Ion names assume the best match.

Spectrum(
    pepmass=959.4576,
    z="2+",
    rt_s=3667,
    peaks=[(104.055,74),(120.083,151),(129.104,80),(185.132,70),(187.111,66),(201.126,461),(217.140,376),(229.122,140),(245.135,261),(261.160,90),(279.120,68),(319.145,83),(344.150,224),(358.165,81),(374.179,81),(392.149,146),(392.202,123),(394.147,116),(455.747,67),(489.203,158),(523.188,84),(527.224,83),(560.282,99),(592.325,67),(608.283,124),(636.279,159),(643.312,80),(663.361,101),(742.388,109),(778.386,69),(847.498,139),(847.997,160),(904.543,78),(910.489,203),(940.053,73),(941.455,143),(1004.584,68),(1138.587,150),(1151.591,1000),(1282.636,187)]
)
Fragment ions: 104.055 imm M; 120.083 imm F; 129.104 y1-H2O; 201.126 TV internal; 217.140 a2; 245.135 b2; 261.160 y2; 279.120 FM internal; 358.165 LED internal; 374.179 b3; 392.149 EDF internal; 392.202 y3; 394.147 DFM internal; 489.203 b4; 560.282 PIYDA internal; 592.325 y5; 608.283 a5; 636.279 b5; 663.361 y6; 778.386 y7; 941.455 y8; 1151.591 y10; 1282.636 y11
Leading candidate: MLEDFMPIYDATVMNK, 99%
Modifications: none
Chemical formula: C85H132N18O26S3
Theoretical neutral mass: 1916.8722 Da
Error: +14.8 ppm
Backbone bonds with an ion: 11 of 15
Protein: Glutamyl-tRNA(Gln) amidotransferase subunit A (gatA, A0AAW9K2H9)
Position in protein: 93-108
Organism: Carnobacterium maltaromaticum
Order not shown by the fragments: M1-L2, P7-I8, T12-V13, N15-K16

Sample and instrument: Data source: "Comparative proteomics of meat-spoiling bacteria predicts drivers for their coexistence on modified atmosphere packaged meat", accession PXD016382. Experimental condition: material: bacterial cells; medium: meat simulation medium; time: exponential growth phase. The enzyme used for digestion was trypsin. MS2 spectra: HCD, acquired on Q Exactive HF-X.